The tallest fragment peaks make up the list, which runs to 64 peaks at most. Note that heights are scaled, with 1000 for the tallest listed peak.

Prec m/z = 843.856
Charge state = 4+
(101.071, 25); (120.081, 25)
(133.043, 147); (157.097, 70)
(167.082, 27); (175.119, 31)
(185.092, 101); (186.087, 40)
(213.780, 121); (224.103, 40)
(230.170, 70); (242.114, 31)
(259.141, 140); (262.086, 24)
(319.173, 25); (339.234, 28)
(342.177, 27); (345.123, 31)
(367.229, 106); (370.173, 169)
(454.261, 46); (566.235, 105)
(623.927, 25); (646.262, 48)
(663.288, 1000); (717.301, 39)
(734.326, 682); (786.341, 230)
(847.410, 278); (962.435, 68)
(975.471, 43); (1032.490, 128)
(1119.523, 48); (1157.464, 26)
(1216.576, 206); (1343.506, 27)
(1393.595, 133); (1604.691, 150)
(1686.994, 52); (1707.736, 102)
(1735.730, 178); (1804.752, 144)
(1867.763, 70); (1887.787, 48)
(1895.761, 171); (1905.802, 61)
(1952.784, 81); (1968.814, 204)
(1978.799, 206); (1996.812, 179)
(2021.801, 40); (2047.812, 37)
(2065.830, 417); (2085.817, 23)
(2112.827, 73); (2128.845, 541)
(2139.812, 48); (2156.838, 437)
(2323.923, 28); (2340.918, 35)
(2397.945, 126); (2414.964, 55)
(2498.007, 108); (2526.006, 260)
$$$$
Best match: [TMT6plex]-HSC[Carbamidomethyl]GDGFC[Carbamidomethyl]SRPNMC[Carbamidomethyl]TC[Carbamidomethyl]PSGQIAPSC[Carbamidomethyl]GSR (prob. 99%)
Modified residues: a TMT 6/10/11-plex tag on the N-terminus, carbamidomethylation on C3, carbamidomethylation on C8, carbamidomethylation on C14, carbamidomethylation on C16 and carbamidomethylation on C25
Theoretical neutral mass: 3371.3984 Da
Share of listed intensity explained: 82%
Cleavages seen: 18 of 27
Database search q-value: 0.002
Protein match: Fibrillin-1 (FBN1, P35555)
Location: 87-114
Residues the ladder does not order: C3-D5, G6-R10, P11-N12, S24-C25, G26-S27
What each peak is: 175.119 = y1 | 319.173 = y3 | 566.235 = y5 | 663.288 = y6 | 734.326 = y7 | 847.410 = y8 | 975.471 = y9 | 1032.490 = y10 | 1119.523 = y11 | 1216.576 = y12 | 367.229 = b1 | 454.261 = b2 | 786.341 = b5 | 1393.595 = b10 | 1604.691 = b12 | 1735.730 = b13 | 1895.761 = b14 | 1996.812 = b15 | 2156.838 = b16 | 2340.918 = b18 | 2397.945 = b19 | 2526.006 = b20 | 646.262 = y6-NH3 | 717.301 = y7-NH3 | 1978.799 = b15-H2O | 2139.812 = b16-NH3 | 339.234 = a1 | 1707.736 = a13 | 1867.763 = a14 | 1968.814 = a15 | 2128.845 = a16 | 2498.007 = a20 | 157.097 = internal-PS-CO | 167.082 = internal-PS-H2O | 185.092 = internal-PS | 186.087 = internal-GQ | 224.103 = internal-PSG-H2O | 242.114 = internal-PSG | 262.086 = internal-C[Carbamidomethyl]T | 345.123 = internal-C[Carbamidomethyl]PS | 370.173 = internal-PSGQ | 101.071 = imm. Q | 120.081 = imm. F | 133.043 = imm. C(cam) | 230.170 = intact tag

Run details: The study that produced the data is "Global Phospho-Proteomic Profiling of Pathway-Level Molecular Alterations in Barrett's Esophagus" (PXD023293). Sample: Homo sapiens. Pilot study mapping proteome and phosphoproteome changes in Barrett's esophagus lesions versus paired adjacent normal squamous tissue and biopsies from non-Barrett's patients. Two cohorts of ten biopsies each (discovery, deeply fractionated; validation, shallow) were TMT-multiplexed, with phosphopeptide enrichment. Experimental condition: material: esophageal biopsy; multiplexed: Barrett's esophagus, paired adjacent normal and non-Barrett's control biopsies. Proteins were cut into peptides with trypsin. For these measurements the instrument was Q Exactive HF-X. Peaks come from MaxQuant's processed lists, in which most multiply charged fragments are given as 1+.